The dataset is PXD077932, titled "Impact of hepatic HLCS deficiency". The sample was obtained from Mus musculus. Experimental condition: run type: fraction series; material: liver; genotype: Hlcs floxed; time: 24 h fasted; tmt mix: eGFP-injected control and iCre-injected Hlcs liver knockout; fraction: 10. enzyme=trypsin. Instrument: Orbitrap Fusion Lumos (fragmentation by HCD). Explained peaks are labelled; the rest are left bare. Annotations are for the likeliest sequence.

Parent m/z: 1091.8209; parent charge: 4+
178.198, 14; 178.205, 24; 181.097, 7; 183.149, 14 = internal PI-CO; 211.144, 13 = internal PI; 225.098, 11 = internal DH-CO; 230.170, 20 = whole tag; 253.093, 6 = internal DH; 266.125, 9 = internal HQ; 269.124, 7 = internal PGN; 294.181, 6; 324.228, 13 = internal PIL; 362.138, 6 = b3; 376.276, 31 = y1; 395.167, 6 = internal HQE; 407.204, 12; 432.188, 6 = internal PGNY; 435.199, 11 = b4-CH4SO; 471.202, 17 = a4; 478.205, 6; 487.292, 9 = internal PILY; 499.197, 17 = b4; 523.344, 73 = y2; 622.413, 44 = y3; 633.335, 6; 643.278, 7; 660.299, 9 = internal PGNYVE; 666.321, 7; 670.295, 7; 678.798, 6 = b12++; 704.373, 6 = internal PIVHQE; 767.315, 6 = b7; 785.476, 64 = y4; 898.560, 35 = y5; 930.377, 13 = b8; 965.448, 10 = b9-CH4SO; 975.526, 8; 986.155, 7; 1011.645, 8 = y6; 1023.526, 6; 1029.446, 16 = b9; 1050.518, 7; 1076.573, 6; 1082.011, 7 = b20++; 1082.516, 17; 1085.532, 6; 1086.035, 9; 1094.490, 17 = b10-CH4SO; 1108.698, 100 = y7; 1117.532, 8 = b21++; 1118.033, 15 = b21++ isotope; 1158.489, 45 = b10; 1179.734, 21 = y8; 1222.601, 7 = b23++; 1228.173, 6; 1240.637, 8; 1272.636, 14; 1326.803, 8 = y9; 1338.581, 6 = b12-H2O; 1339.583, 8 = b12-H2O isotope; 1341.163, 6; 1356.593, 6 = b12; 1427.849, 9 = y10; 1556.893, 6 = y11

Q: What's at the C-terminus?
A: K = lysine.

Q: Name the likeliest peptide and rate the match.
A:
- VM(+15.99)DHPGNYVEPTIVTGLAHDAPIVHQETFAPILYVFK(+229.16) (0.98)

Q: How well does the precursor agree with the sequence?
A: theoretical_mz=1091.8211; error=-0.2 ppm.

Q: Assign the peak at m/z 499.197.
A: The identity of the m/z 499.197 peak is b4: the first 4 residues (VMDH), charge 1+.

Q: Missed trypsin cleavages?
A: Missed sites: 0.